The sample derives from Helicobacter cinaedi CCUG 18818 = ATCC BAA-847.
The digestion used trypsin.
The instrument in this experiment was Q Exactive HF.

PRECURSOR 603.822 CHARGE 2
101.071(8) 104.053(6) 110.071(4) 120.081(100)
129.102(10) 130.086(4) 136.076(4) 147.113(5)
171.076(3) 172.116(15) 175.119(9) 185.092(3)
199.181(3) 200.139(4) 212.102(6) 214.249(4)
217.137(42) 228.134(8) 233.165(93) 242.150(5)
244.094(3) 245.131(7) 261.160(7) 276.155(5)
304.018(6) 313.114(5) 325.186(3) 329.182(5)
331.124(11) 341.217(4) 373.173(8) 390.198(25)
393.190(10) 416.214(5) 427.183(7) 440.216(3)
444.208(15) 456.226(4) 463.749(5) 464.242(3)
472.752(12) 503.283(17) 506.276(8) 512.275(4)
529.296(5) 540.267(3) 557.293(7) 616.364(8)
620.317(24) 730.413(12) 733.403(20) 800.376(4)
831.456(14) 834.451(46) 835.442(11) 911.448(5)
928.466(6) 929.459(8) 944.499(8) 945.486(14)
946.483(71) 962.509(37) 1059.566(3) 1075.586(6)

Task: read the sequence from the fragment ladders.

With m/z 603.822 and charge 2+, the precursor has a neutral mass of 1205.629 Da.

The y series goes from the C-terminus, and its starting value is water plus a proton (19.018):
y1 175.119: +156.101 = R
y3 393.190: +218.071 = a gap that may be A + M(+15.99), or M + S (this step gives no order)
y4 506.276: +113.086 = L/I
y5 620.317: +114.041 = N
y6 733.403: +113.086 = L/I
y7 834.451: +101.048 = T
y8 962.509: +128.058 = Q
y9 1075.586: +113.077 = L/I
What remains between the final y ion and the whole peptide (MH+)? 131.05 = M

Combined: MLQTLNL{218.071}R. These steps give only the mass of each gap. Each L may be isoleucine.

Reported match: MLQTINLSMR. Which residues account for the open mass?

SM accounts for the 218.071 gap (calc. 218.073).
Its calculated mass is 1205.626 Da, and the precursor gives 1205.629.

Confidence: confident
Fragment matches: {"834.451": "y7", "217.137": "a2", "962.509": "y8", "620.317": "y5", "733.403": "y6", "945.486": "y8-NH3", "472.752": "y8-H2O++", "393.190": "y3", "175.119": "y1", "944.499": "y8-H2O", "101.071": "imm. Q", "506.276": "y4", "245.131": "b2", "104.053": "imm. M", "1075.586": "y9", "529.296": "y9-H2O++", "329.182": "internal TIN", "341.217": "internal INL", "456.226": "b4-H2O"}